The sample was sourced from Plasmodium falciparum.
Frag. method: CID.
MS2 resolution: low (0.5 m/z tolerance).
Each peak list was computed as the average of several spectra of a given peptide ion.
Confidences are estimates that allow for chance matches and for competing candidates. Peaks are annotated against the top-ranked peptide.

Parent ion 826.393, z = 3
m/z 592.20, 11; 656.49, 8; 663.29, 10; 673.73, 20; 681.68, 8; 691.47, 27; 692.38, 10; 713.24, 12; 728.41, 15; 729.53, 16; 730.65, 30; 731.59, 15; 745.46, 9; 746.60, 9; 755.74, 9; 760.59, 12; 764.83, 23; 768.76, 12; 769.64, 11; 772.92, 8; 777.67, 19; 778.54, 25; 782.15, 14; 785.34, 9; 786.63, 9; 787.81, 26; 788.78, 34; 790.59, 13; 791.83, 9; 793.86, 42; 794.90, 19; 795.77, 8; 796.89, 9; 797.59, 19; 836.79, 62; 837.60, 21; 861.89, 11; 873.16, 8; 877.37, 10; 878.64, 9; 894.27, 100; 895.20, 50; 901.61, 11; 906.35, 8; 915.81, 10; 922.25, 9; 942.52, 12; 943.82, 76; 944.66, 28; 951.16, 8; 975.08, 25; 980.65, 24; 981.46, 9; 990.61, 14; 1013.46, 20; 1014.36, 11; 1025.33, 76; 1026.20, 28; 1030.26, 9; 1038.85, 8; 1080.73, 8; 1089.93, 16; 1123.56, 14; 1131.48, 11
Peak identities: 592.20 b5; 691.47 b6; 692.38 b6 13C; 730.65 y12++; 793.86 precursor-H3PO4+++; 836.79 y14++; 873.16 b16-H3PO4++; 894.27 y15++; 943.82 y16++; 1025.33 y17++; 1131.48 b10
Best hit: GELEYVDPDIRPPS[+79.9663]PPPIYDK 70%; GELEYVDPDIRPPSPPPIY[+79.9663]DK 25%